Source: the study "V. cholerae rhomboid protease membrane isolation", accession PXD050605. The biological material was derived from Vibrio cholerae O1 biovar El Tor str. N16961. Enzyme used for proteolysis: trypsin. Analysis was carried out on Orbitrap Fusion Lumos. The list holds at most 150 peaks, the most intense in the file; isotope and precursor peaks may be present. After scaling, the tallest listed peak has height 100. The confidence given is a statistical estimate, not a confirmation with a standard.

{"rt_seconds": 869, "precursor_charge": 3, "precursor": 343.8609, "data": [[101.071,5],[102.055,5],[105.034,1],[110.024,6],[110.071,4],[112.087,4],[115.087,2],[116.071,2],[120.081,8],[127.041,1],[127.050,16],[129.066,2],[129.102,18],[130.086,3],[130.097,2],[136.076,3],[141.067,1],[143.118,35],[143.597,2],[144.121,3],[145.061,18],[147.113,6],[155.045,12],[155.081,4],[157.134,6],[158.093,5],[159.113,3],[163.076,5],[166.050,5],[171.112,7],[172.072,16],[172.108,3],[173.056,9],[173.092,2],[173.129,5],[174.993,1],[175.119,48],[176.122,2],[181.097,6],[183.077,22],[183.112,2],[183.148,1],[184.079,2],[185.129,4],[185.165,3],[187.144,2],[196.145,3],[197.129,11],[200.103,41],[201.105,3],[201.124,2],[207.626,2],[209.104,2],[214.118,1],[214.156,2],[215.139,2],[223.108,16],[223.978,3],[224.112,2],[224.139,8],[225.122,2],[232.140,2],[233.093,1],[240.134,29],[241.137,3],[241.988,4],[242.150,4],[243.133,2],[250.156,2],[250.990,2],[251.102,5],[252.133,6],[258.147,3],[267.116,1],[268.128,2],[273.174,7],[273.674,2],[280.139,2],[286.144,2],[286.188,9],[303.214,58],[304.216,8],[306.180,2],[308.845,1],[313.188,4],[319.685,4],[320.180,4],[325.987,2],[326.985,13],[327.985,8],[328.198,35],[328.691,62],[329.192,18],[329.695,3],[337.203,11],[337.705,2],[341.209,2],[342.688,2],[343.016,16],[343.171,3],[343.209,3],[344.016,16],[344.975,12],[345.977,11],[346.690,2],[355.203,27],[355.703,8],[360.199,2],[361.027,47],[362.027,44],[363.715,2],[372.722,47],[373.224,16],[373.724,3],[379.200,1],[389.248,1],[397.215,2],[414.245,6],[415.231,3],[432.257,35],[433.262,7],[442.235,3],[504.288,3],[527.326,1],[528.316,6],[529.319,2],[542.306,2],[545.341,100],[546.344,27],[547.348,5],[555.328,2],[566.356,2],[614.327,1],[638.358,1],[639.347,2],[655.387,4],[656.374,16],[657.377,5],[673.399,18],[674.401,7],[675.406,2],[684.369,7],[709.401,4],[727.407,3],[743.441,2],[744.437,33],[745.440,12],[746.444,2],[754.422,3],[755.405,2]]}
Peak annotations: {"101.071": "Q immonium", "102.055": "E immonium", "112.087": "R-NH3 immonium", "143.118": "int(GI-CO)", "143.597": "y2-NH3++", "144.121": "int(GI-CO) iso1", "145.061": "a2", "155.045": "b2-H2O", "157.134": "int(IA-CO)", "158.093": "y1-NH3", "171.112": "int(GI)", "172.108": "int(AQ-CO)", "173.056": "b2", "175.119": "y1", "176.122": "y1 iso1", "185.129": "int(IA)", "200.103": "int(AQ)", "201.105": "int(AQ) iso1", "207.626": "y3-H2O++", "214.156": "int(QL-CO)", "215.139": "int(LE-CO)", "225.122": "int(LE-H2O)", "242.150": "int(QL)", "243.133": "int(LE)", "258.147": "a3", "268.128": "b3-H2O", "273.174": "y4++", "273.674": "y4++ iso1", "286.144": "b3", "286.188": "y2-NH3", "303.214": "y2", "304.216": "y2 iso1", "313.188": "int(IAQ)", "328.198": "y5-H2O++", "328.691": "y5-NH3++", "329.192": "y5-NH3++ iso1", "329.695": "y5-NH3++ iso2", "337.203": "y5++", "337.705": "y5++ iso1", "363.715": "y6-H2O++", "372.722": "y6++", "373.224": "y6++ iso1", "373.724": "y6++ iso2", "414.245": "y3-H2O", "415.231": "y3-NH3", "432.257": "y3", "433.262": "y3 iso1", "527.326": "y4-H2O", "528.316": "y4-NH3", "529.319": "y4-NH3 iso1", "545.341": "y4", "546.344": "y4 iso1", "547.348": "y4 iso2", "655.387": "y5-H2O", "656.374": "y5-NH3", "657.377": "y5-NH3 iso1", "673.399": "y5", "674.401": "y5 iso1", "675.406": "y5 iso2", "727.407": "y6-NH3", "744.437": "y6", "745.440": "y6 iso1", "746.444": "y6 iso2"}
Putative peptide: DGIAQLEKR, almost certain, 99%
Formula: C43H76N14O15
Calculated monoisotopic mass: 1028.5615 Da
Precursor mass error: -0.6 ppm
Protein match: Putative pterin-4-alpha-carbinolamine dehydratase (VC_A0827, Q9KLB9)
Residues whose order the peaks leave open: D1-G2